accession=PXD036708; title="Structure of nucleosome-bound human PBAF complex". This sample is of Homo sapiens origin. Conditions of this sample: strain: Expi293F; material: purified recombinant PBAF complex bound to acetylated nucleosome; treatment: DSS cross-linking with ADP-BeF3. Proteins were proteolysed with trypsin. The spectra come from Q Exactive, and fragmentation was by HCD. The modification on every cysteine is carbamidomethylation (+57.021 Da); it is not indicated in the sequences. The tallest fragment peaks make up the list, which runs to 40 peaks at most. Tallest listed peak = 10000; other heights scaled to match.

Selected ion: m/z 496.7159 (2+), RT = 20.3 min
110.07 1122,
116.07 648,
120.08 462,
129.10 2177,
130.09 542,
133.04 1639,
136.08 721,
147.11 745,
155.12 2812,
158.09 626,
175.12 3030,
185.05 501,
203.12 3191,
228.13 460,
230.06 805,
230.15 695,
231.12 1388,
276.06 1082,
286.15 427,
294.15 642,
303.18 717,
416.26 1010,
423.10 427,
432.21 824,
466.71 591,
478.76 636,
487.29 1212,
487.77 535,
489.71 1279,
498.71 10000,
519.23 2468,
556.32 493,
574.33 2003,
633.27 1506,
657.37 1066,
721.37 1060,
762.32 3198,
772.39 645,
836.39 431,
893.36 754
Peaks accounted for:
y1 +R: 175.12
y4 +PSC: 519.23
y5 +N: 633.27
y6 +E: 762.32
y7 +M: 893.36
b2 +VM: 231.12
y1-17: 158.09
a2: 203.12
imm C(cam): 133.04
Candidate: VMENPSCR
Probability correct: 99%
Theoretical neutral mass: 991.4215 Da
Precursor error: -4.3 ppm
Matched intensity: 33%
Bonds covered: 5 of 7
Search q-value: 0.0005
Protein match: AT-rich interactive domain-containing protein 2 (ARID2, Q68CP9)
Protein positions: 1265-1272
Measured neutral mass: 991.417 Da